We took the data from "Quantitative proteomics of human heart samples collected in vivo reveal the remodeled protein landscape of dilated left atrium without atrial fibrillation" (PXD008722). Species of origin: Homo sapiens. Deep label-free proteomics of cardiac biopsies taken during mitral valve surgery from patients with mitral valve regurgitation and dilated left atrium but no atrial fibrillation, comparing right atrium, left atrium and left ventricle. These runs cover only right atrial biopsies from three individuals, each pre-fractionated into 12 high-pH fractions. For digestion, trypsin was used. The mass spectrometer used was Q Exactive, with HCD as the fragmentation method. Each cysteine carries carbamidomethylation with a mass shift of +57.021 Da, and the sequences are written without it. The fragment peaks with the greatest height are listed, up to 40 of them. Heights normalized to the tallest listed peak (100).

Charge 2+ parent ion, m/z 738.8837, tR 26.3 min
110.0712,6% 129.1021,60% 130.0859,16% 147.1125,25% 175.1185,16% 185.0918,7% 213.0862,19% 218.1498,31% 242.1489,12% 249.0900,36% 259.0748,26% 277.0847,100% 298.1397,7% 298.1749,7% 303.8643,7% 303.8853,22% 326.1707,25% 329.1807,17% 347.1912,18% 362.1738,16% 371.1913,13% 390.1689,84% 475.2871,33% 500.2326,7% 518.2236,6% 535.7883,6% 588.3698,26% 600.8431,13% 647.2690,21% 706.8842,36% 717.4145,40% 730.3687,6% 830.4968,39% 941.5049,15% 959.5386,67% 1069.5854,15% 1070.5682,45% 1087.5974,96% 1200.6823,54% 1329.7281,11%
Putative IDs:
- M(+15.99)ELQEIQ(+0.98)LKEAK | 50%
- M(+15.99)EIQEIQ(+0.98)LKEAK | 50%
The I/L forms fit the peaks equally well.
Observed mass: 1475.753 Da
Labelled peaks for the leading candidate:
277.0847 → b2
1087.5974 → y9
390.1689 → b3
959.5386 → y8
129.1021 → y1-H2O
1200.6823 → y10
1070.5682 → y9-NH3
717.4145 → y6
830.4968 → y7
249.0900 → a2
706.8842 → precursor-CH4SO^2
475.2871 → y4
218.1498 → y2
259.0748 → b2-H2O
588.3698 → y5
147.1125 → y1
326.1707 → b3-CH4SO
647.2690 → b5
213.0862 → b2-CH4SO
347.1912 → y3
329.1807 → y3-H2O
130.0859 → y1-NH3
362.1738 → a3
1069.5854 → y9-H2O
371.1913 → internal ELQ
600.8431 → y10^2
242.1489 → internal LQ
1329.7281 → y11
500.2326 → internal ELQE
535.7883 → y9-NH3^2
518.2236 → b4
730.3687 → precursor-NH3^2